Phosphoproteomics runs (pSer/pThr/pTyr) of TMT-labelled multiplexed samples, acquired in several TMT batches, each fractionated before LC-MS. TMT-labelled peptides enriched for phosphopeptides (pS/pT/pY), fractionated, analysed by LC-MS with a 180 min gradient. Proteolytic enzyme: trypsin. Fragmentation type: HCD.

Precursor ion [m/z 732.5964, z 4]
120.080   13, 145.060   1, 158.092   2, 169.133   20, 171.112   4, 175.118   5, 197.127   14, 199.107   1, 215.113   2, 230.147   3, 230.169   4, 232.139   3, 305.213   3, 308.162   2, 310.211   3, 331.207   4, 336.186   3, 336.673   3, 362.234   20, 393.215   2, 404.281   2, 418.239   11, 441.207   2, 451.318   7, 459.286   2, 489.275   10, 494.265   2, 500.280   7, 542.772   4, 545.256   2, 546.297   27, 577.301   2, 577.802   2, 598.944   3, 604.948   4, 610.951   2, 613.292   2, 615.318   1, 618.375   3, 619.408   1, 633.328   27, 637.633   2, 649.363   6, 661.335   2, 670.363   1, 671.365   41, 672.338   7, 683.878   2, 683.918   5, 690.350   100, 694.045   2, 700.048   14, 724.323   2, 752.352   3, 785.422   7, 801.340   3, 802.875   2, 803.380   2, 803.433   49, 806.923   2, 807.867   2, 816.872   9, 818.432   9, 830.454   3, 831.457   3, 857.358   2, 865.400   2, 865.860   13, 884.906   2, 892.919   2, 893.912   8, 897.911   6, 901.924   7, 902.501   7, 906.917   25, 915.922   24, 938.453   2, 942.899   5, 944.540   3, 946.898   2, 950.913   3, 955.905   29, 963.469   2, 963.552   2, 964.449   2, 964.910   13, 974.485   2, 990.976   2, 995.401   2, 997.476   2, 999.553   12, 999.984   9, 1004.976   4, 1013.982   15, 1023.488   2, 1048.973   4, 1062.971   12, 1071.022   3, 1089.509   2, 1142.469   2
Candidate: [TMTpro]-GPPDFS[Phospho]SDEEREPTPVLGSGASVGR
Confidence: 0.50
Runners-up: [TMTpro]-GPPDFSS[Phospho]DEEREPTPVLGSGASVGR, probability 0.45
These differ only in where the modification sits.
Observed mass: 2926.356 Da
Fragment assignments (best match): 120.080 (Imm-F), 145.060 (internal GS), 158.092 (y(1)-NH3), 169.133 (internal PV-CO), 171.112 (internal LG), 175.118 (y(1)), 197.127 (internal PV), 199.107 (internal PT), 215.113 (y(2)-NH3), 232.139 (y(2)), 305.213 (whole tag), 308.162 (y(7)-H2O 2+), 310.211 (internal PVL), 331.207 (y(3)), 336.673 (y(8)-H2O 2+), 362.234 (b(1)), 393.215 (y(9)-H2O 2+), 418.239 (y(4)), 459.286 (b(2)), 489.275 (y(5)), 500.280 (y(11) 2+), 546.297 (y(6)), 615.318 (y(7)-H2O), 633.328 (y(7)), 671.365 (b(4)), 672.338 (y(8)-H2O), 690.350 (y(8)), 752.352 (b(11)-H3PO4 2+), 785.422 (y(9)-H2O), 801.340 (b(11) 2+), 803.433 (y(9)), 816.872 (b(12)-H3PO4 2+), 818.432 (b(5)), 865.400 (b(13)-H3PO4 2+), 865.860 (b(12) 2+), 902.501 (y(10)), 915.922 (b(14)-H3PO4 2+), 955.905 (b(14)-H2O 2+), 964.449 (b(15)-H3PO4 2+), 964.910 (b(14) 2+), 974.485 (b(7)-H3PO4), 999.553 (y(11)), 1013.982 (b(16)-H3PO4 2+), 1062.971 (b(16) 2+), 1089.509 (b(8)-H3PO4)